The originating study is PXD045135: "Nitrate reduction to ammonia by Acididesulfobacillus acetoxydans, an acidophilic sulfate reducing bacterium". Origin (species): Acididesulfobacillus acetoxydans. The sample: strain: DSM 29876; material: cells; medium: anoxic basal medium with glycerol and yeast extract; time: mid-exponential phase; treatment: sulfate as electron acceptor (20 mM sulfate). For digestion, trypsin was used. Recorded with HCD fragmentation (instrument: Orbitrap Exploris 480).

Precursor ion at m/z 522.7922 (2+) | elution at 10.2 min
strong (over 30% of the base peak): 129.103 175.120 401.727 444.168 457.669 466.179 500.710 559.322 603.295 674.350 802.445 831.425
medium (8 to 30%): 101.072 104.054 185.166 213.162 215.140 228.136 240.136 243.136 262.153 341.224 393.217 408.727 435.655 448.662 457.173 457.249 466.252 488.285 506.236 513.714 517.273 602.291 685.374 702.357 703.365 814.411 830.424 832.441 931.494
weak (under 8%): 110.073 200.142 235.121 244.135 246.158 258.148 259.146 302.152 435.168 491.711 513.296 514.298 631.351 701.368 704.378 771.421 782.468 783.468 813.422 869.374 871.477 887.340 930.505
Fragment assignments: y1 (175.120), a2 (215.140), b4-NH3^2 (235.121), b2 (243.136), y7-NH3^2 (393.217), y7^2 (401.727), y8^2 (466.252), y4 (488.285), y5 (559.322), y6 (674.350), y7 (802.445), y8 (931.494)
Top hit: IEKDAALER (confidence 0.99)
PTMs: none
Precursor mass error: +8.3 ppm
Share of listed intensity explained: 28%
Cleavages seen: 6 of 8
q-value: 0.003
Termini: one end was not made by the enzyme
Order not shown by the fragments: A6-E8